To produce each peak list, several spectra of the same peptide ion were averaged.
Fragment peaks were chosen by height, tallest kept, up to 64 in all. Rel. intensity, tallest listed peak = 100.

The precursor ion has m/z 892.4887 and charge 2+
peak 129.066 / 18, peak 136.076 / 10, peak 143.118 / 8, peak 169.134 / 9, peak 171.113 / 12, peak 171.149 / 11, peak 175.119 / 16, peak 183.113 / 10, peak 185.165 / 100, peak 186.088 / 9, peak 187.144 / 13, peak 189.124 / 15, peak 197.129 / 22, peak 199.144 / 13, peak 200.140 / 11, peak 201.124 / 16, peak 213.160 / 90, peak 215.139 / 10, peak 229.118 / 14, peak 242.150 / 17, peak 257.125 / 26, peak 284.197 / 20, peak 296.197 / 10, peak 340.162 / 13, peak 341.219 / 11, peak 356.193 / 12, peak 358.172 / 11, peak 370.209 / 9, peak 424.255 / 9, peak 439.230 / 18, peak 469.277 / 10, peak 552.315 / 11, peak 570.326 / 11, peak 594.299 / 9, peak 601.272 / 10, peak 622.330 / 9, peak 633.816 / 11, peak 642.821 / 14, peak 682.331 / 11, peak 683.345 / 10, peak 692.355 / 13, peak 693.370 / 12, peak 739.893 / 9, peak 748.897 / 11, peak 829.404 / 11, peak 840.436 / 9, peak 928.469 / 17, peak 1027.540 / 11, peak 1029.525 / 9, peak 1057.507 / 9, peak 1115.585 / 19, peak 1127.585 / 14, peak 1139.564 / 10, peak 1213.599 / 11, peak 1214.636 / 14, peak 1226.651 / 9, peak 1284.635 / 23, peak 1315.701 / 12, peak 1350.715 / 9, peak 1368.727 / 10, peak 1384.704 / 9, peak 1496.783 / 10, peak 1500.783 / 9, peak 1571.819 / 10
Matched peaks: 185.165 a2 | 213.160 b2 | 257.125 AGQ internal | 284.197 b3 | 1115.585 y11 | 129.066 AG internal | 201.124 TV internal | 189.124 y2 | 199.144 VV internal | 171.113 y2-H2O | 356.193 VAGQ internal | 1315.701 y13 | 552.315 b6-H2O | 748.897 b15^2+ | 570.326 b6 | 171.149 VV-CO internal | 341.219 b4 | 358.172 AGQT internal | 469.277 b5 | 1368.727 b14 | 183.113 TV-H2O internal | 1496.783 b15 | 1571.819 y16 | 186.088 GQ internal | 1500.783 y15 | 739.893 b15-H2O^2+ | 1350.715 b14-H2O
Interpretation: IVAGQTVSFAGHTVQVVA - 0.99
PTMs: none | Chemical formula: C80H130N22O24 | Matched intensity: 53%

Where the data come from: The sample was prepared from Escherichia coli. Acquired with HCD fragmentation.